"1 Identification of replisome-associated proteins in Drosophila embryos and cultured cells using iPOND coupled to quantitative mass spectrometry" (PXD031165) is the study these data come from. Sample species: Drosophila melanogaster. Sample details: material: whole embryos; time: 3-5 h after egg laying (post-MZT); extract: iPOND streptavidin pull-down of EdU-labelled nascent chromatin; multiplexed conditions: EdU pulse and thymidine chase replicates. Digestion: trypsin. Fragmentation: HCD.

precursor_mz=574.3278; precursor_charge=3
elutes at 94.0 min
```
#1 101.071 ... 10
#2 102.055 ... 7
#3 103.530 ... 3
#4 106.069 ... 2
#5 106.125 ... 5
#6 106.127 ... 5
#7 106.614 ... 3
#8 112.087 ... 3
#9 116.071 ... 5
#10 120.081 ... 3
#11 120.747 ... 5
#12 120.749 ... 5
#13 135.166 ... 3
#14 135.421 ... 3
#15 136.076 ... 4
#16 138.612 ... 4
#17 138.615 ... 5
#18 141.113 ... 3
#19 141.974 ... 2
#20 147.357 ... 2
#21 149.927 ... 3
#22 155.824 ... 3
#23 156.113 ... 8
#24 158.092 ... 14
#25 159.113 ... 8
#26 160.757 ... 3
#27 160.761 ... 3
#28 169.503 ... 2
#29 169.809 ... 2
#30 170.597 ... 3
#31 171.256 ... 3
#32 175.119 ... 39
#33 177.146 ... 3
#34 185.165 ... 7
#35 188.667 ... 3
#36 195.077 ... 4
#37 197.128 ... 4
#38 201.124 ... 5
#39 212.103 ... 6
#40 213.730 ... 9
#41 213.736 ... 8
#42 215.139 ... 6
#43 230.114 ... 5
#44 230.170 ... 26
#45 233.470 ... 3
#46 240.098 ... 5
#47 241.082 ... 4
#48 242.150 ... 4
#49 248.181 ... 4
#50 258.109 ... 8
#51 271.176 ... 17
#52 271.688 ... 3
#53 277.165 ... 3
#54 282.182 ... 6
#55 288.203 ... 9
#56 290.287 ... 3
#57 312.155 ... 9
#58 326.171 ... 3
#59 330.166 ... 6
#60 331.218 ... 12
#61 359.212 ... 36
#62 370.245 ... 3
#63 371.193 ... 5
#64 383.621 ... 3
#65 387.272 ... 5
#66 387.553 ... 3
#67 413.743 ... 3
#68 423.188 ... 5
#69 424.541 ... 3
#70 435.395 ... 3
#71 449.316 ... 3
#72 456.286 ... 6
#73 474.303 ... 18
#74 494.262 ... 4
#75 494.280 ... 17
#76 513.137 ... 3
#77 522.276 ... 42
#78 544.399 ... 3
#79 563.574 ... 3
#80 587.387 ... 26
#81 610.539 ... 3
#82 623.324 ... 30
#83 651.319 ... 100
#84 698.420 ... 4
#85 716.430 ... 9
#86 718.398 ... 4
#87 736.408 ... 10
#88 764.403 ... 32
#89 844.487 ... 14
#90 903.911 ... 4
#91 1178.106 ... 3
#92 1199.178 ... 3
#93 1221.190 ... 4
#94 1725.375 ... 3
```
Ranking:
- [+229.1629]-EYELLQELSVLR (confident, 99%)
Mods: a TMT 6/10/11-plex tag on the N-terminus; Molecular formula: C75[13C]4H130N17[15N]O24; Intensity explained: 70%; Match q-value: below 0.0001; Source protein: ATP-dependent chromatin assembly factor large subunit (Acf, Q9V9T4); Residues: 798-809; Protein's organism: Drosophila melanogaster; Observed mass: 1719.962 Da
Assignments: 101.071 -> imm(Q); 102.055 -> imm(E); 112.087 -> imm(R-NH3); 136.076 -> imm(Y); 158.092 -> y1-NH3; 175.119 -> y1; 201.124 -> int(LS); 230.114 -> int(QE-CO); 230.170 -> tag ion; 240.098 -> int(QE-H2O); 242.150 -> int(LQ); 258.109 -> int(QE); 271.176 -> y2-NH3; 288.203 -> y2; 312.155 -> int(ELS-H2O); 330.166 -> int(ELS); 331.218 -> a1; 359.212 -> b1; 370.245 -> y3-NH3; 371.193 -> int(LQE); 387.272 -> y3; 413.743 -> y7-H2O++; 474.303 -> y4; 494.280 -> a2; 522.276 -> b2; 587.387 -> y5; 623.324 -> a3; 651.319 -> b3; 698.420 -> y6-H2O; 716.430 -> y6; 736.408 -> a4; 764.403 -> b4; 844.487 -> y7